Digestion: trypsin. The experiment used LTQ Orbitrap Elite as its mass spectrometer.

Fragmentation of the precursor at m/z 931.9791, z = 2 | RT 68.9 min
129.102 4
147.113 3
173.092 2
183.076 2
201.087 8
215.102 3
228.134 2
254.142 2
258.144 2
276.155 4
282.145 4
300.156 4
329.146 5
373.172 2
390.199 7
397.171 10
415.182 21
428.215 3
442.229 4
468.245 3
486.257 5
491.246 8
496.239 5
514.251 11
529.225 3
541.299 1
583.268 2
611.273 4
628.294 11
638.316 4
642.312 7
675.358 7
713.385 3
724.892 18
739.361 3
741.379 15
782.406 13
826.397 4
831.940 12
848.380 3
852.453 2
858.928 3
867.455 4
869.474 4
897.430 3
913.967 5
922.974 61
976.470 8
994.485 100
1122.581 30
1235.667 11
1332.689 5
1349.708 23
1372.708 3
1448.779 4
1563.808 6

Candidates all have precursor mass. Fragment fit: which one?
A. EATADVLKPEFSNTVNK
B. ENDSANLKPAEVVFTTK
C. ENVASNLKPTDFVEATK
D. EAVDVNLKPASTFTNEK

Selected: D, EAVDVNLKPASTFTNEK.

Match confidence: 99%
Peak labels: y1 147.113, y2 276.155, y3 390.199, y4 491.246, y5 638.316, y6 739.361, y7 826.397, y8 897.430, y9 994.485, y10 1122.581, y11 1235.667, y12 1349.708, y12^2+ 675.358, y13 1448.779, y13^2+ 724.892, y14 1563.808, y14^2+ 782.406, y15^2+ 831.940, y16^2+ 867.455, b2 201.087, b3 300.156, b4 415.182, b5 514.251, b6 628.294, b7 741.379, b8 869.474, b13 1372.708, b16^2+ 858.928, y1-H2O 129.102, y2-H2O 258.144, y3-NH3 373.172, y9-H2O 976.470, y12-NH3 1332.689, b2-H2O 183.076, b3-H2O 282.145, b4-H2O 397.171, b5-H2O 496.239, b6-NH3 611.273, b8-NH3 852.453, a2 173.092, a5 486.257, a7 713.385, parent-H2O^2+ 922.974, int. VD 215.102, int. NL 228.134, int. DVN 329.146, int. VDVN 428.215, int. DVNL 442.229